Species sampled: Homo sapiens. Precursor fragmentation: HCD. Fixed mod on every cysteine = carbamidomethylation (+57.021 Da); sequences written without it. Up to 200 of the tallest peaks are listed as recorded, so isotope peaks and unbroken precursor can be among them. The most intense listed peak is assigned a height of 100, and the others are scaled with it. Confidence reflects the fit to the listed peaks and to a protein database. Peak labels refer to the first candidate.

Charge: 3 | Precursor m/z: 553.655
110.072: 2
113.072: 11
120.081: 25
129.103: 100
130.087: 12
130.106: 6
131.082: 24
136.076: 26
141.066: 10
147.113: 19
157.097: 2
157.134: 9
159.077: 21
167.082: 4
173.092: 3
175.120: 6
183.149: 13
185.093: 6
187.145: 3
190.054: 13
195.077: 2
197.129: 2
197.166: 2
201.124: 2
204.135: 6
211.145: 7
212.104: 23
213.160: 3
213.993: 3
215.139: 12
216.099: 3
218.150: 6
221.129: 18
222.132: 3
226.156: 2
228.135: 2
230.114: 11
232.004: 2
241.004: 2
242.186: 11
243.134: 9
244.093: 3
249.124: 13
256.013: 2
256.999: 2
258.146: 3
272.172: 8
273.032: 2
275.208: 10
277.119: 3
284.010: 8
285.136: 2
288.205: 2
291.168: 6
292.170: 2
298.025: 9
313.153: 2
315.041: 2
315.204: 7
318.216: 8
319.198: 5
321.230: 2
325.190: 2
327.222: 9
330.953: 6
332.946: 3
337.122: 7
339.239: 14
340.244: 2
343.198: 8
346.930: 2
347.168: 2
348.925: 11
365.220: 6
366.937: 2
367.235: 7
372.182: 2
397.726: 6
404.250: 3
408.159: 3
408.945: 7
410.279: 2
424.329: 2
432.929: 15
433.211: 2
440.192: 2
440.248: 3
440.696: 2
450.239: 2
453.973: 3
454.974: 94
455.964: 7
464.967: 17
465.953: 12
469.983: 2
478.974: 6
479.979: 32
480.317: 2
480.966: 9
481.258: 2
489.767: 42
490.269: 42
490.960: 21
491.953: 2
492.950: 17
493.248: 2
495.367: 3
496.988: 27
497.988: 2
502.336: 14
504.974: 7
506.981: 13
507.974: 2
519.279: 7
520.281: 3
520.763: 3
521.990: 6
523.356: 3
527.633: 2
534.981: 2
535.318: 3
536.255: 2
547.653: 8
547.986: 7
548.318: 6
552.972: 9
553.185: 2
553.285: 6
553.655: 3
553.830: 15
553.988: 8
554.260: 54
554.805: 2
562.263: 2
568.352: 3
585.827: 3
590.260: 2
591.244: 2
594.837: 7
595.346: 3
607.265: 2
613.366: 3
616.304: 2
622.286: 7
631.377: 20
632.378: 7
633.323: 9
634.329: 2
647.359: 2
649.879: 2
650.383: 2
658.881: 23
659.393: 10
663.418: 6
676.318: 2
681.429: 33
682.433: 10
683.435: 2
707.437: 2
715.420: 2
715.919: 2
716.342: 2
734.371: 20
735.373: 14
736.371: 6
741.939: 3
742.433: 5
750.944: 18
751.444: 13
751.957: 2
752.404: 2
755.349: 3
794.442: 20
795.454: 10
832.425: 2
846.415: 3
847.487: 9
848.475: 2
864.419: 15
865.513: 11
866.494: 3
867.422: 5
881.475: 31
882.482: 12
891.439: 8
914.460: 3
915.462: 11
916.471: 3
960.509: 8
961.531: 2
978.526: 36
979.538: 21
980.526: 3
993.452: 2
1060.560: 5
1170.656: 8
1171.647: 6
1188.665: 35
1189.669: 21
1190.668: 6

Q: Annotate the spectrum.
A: 129.103 is y1-H2O, 490.269 is y8++ isotope, 489.767 is y8++, 978.526 is y8, 1188.665 is y10, 681.429 is b7, 881.475 is y7, 136.076 is immonium Y, 131.082 is a2, 212.104 is b3-H2O, 658.881 is y11++, 979.538 is y8 isotope, 1189.669 is y10 isotope, 159.077 is b2, 794.442 is y6, 631.377 is y5, 147.113 is y1, 750.944 is y13++, 502.336 is y4, 339.239 is internal IKP, 751.444 is y13++ isotope, 130.087 is y1-NH3, 882.482 is y7 isotope, 865.513 is b9, 230.114 is b3, 141.066 is b2-H2O, 682.433 is b7 isotope, 275.208 is y2, 343.198 is b4, 1170.656 is y10-H2O, 547.653 is precursor-H2O+++, 960.509 is y8-H2O, 547.986 is precursor-H2O+++ isotope, 315.204 is a4, 632.378 is y5 isotope, 594.837 is y10++, 397.726 is y6++, 548.318 is precursor-H2O+++ 2nd isotope, 1190.668 is y10 2nd isotope, 130.106 is y1-H2O isotope, 663.418 is b7-H2O, 742.433 is y13-NH3++, 553.655 is precursor+++, 741.939 is y13-H2O++, 568.352 is b6, 585.827 is y10-H2O++, 613.366 is y5-H2O, 715.919 is y12++ isotope, 715.420 is y12++, 649.879 is y11-H2O++, 340.244 is internal IKP isotope, 591.244 is internal PSYEN, 325.190 is b4-H2O, 410.279 is internal AIKP, 683.435 is b7 2nd isotope, 481.258 is y8-NH3++, 650.383 is y11-H2O++ isotope

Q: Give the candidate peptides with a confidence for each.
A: GTAIKPLPSYENLKK
P(correct): 99%

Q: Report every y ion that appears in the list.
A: y1, y2, y4, y5, y6, y7, y8, y10, y11, y12 and y13.

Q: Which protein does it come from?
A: Putative RNA polymerase II subunit B1 CTD phosphatase RPAP2 (RPAP2, Q8IXW5), residues 440 to 454.